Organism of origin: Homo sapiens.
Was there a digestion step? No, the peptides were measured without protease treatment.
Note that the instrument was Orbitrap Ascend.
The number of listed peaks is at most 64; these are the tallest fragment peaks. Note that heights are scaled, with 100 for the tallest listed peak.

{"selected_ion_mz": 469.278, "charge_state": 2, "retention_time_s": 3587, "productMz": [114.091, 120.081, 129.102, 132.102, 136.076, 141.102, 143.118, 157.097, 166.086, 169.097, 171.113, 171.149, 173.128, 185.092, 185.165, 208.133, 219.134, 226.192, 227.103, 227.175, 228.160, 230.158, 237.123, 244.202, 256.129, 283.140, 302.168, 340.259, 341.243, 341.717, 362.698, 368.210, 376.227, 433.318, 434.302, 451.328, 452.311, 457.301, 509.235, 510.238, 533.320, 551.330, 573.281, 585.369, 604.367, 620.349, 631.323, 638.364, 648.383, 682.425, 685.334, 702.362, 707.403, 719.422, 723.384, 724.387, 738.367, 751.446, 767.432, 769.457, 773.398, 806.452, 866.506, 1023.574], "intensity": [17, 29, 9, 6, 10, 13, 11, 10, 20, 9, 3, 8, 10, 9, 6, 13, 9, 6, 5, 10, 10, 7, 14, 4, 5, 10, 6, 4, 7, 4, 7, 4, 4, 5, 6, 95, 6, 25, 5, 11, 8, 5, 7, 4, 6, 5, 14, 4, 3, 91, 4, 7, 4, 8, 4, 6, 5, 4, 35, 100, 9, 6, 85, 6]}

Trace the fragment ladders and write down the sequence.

Precursor m/z = 469.278, charge = 2+, neutral mass = 936.541 Da.

y ladder (C-terminus first), start = water + proton (19.018):
y1 132.102: +113.084 = L/I
y2 219.134: +87.032 = S
y? 585.369: +366.235 = residues not identified by this step
y? 682.425: +97.056 = P
y? 769.457: +87.032 = S
y? 866.506: +97.049 = P
MH+ minus the last y ion: 71.04 = A

b-ion ladder, read starting at the N-terminus, from a single proton (1.007):
b2 169.097: +168.090 = a mass that would fit A + P
b3 256.129: +87.032 = S
b? 719.422: +463.293 = residues not identified by this step
b? 806.452: +87.030 = S
Remainder from the last b ion to MH+ minus water: 113.09 = L/I

Sequence with mass gaps: APSP[366.235 Da]SL. Each L may be isoleucine.

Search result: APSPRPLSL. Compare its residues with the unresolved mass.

RPL weighs 366.238, for the gap of 366.235.
The whole peptide comes to 936.539 Da, against 936.541 measured.

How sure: almost certain, 99%
Assignments: 132.102 (y1) | 219.134 (y2) | 585.369 (y5) | 682.425 (y6) | 341.717 (y6++) | 769.457 (y7) | 866.506 (y8) | 169.097 (b2) | 256.129 (b3) | 719.422 (b7) | 806.452 (b8) | 114.091 (y1-H2O) | 751.446 (y7-H2O) | 376.227 (y7-H2O++) | 141.102 (a2) | 551.330 (internal PRPLS) | 648.383 (internal PSPRPL)